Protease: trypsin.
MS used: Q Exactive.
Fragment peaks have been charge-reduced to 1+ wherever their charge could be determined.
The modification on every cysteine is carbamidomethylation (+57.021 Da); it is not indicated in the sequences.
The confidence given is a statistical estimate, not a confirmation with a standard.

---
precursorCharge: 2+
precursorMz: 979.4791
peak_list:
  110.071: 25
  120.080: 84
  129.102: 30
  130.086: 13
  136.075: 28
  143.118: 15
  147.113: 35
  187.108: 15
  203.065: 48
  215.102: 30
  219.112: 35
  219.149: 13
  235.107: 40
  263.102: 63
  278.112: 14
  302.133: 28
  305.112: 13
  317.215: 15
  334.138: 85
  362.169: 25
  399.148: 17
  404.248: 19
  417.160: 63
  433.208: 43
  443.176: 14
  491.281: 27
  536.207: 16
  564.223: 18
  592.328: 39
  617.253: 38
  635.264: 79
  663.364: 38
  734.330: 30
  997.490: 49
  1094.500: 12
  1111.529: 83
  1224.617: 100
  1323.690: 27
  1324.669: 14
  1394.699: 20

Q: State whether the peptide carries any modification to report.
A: No reportable modification.

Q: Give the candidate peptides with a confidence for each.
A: SDVDFAVINGNYATSSGIK
Confidence in the match: 0.99

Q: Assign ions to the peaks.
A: imm. F 120.08, y1-H2O 129.10, y1-NH3 130.09, imm. Y 136.08, y1 147.11, DV-CO internal 187.11, b2 203.07, DV internal 215.10, FA internal 219.11, YA internal 235.11, DF internal 263.10, NY internal 278.11, b3 302.13, y3 317.22, DFA internal 334.14, VDF internal 362.17, b4-H2O 399.15, y4 404.25, b4 417.16, VDFA internal 433.21, y5 491.28, b5 564.22, y6 592.33, b6-H2O 617.25, b6 635.26, y7 663.36, b7 734.33, y10 997.49, y11-NH3 1094.50, y11 1111.53, y12 1224.62, y13 1323.69

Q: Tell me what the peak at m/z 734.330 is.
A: That's b7 at m/z 734.330, in other words the first 7 residues (SDVDFAV), charge 1+.

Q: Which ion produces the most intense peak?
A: The peak at m/z 1224.617 is the ion y12, which here means the last 12 residues (INGNYATSSGIK), charge 1+.

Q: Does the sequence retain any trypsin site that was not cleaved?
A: It has none.

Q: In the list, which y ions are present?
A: y1, y3, y4, y5, y6, y7, y10, y11, y12 and y13.